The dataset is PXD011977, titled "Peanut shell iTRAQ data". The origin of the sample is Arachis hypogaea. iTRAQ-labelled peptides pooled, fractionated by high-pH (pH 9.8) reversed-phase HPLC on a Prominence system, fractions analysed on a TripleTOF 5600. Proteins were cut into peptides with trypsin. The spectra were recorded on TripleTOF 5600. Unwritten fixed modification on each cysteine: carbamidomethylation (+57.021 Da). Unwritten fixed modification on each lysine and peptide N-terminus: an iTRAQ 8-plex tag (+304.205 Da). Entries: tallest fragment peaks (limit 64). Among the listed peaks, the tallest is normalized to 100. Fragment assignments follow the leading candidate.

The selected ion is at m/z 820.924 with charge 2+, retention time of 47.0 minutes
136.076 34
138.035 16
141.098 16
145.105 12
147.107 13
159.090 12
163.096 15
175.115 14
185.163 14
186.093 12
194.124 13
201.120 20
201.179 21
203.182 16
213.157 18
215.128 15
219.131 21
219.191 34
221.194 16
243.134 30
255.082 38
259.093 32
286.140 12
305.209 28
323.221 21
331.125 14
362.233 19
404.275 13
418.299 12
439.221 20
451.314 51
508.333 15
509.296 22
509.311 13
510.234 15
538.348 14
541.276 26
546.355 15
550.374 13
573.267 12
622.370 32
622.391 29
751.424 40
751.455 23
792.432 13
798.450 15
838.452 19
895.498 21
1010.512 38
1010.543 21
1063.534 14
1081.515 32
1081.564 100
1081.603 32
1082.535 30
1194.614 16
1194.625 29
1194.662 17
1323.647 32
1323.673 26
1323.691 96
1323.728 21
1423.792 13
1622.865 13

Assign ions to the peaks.
* 219.131 = y_2
* 362.233 = b_1
* 509.296 = b_2
* 622.391 = b_3
* 751.424 = b_4
* 838.452 = b_5
* 895.498 = b_6
* 1010.512 = b_7
* 1081.564 = b_8
* 1194.625 = b_9
* 1323.673 = b_10
* 201.120 = y_2-H2O
* 1063.534 = b_8-H2O
* 331.125 = internal-SGN[+0.9840]A
* 305.209 = whole tag

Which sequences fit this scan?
{"GFLESGN[+0.9840]ALEVLS": 0.98}

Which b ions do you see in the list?
b1, b2, b3, b4, b5, b6, b7, b8, b9 and b10.

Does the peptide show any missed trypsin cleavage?
No missed sites.